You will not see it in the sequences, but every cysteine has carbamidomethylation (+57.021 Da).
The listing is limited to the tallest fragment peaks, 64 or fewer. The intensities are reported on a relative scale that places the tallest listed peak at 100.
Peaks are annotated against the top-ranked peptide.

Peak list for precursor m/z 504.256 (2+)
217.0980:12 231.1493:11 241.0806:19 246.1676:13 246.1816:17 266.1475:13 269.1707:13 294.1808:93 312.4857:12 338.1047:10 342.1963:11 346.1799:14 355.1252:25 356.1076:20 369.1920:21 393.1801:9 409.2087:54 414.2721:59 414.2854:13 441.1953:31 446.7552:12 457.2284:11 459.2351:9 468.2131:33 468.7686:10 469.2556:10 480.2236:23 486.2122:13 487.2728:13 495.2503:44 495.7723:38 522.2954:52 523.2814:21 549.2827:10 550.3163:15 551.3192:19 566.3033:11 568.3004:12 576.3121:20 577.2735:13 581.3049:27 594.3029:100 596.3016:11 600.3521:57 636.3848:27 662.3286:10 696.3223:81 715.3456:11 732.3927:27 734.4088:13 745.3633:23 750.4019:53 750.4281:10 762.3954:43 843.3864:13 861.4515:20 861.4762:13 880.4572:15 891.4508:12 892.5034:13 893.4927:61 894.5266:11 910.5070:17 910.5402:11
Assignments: 294.18 = y2, 409.21 = y3, 522.30 = y4, 750.40 = y6, 486.21 = b4, 732.39 = y6-H2O, 241.08 = b2-NH3, 355.13 = b3-H2O, 356.11 = b3-NH3, 468.21 = b4-H2O, 696.32 = b6-H2O, 843.39 = b7-H2O, 495.25 = prec-H2O^2+, 457.23 = internal DLLD
Top candidate: QEDLLDFK
Conf.: 98%
Mods: none | Formula: C45H70N10O16 | Monoisotopic mass: 1006.4971 Da | Share of listed intensity explained: 35% | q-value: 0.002 | Protein's organism: Flavobacterium johnsoniae | Cleavage: one end was not made by the enzyme

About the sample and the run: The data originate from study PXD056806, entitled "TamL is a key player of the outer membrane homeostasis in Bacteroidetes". organism=Flavobacterium johnsoniae. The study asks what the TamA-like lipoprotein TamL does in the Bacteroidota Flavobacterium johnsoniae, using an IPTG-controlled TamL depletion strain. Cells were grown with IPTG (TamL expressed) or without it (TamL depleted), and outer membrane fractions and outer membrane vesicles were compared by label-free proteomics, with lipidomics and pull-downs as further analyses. Conditions of this sample: medium: CYE medium. Protein digestion was performed with trypsin. MS instrument: timsTOF Pro.